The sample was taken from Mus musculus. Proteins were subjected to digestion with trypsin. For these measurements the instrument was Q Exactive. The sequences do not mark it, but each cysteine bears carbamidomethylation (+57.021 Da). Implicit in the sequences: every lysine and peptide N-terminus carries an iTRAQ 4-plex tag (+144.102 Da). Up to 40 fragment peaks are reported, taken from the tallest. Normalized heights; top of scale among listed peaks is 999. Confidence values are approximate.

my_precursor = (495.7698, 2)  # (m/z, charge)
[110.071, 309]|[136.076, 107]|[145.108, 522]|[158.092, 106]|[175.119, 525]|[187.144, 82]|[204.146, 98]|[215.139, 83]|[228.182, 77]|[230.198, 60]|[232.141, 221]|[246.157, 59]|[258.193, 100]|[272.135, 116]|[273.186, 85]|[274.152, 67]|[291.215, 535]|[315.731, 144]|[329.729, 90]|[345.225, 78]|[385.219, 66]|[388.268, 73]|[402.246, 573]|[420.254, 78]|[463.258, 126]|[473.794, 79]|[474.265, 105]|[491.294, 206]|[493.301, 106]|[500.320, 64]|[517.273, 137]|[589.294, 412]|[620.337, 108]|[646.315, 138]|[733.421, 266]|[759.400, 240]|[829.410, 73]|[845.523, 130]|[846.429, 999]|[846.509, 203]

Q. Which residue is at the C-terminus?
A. Arginine [R].

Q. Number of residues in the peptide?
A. 7 residues in total.

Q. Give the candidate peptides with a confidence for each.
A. SLEDLNR
How sure: confident, 98%
Alternative assignments: none in contention

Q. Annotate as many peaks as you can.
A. y3 (402.246), y1 (175.119), whole tag (145.108), b4 (589.294), y6 (759.400), b1 (232.141), y5 (646.315), y4 (517.273), y2-NH3 (272.135), y1-NH3 (158.092), b3 (474.265), a1 (204.146), b2 (345.225), y3-NH3 (385.219)